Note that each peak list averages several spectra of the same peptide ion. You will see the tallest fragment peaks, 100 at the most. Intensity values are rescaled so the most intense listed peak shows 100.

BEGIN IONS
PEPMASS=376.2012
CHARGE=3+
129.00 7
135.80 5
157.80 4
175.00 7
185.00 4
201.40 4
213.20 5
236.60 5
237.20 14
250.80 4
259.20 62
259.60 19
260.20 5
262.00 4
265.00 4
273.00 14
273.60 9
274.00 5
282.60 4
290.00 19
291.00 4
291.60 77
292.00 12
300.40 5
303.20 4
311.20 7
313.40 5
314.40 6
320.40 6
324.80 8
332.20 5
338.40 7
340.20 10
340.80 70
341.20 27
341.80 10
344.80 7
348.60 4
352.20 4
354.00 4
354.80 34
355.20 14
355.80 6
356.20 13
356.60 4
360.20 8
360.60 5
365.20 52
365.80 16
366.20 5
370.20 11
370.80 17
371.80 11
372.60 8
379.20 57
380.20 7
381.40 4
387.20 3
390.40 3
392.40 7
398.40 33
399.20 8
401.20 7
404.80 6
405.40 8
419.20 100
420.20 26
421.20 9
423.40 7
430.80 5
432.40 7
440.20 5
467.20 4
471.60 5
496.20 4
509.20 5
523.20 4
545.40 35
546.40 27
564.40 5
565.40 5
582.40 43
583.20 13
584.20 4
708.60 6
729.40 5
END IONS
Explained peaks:
ion	m/z
y2 +DR	290.00
y3 +E	419.20
y4 +Y	582.40
y4 2+	291.60
y5 +F	729.40
y5 2+	365.20
b4	398.40
b5 +F	545.40
b5 2+	273.60
b6 +Y	708.60
b6 2+	354.80
b4 13C	399.20
y3 13C	420.20
Interpretation: GKVIFYEDR - confident
Modifications: none | Calculated monoisotopic mass: 1125.5819 Da | Order not fixed by the main ion series: G1-I4, D8-R9

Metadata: Biological source: Danio rerio. The peptide ions were fragmented by CID. Fragments were measured at unit resolution, so match them within 0.5 m/z.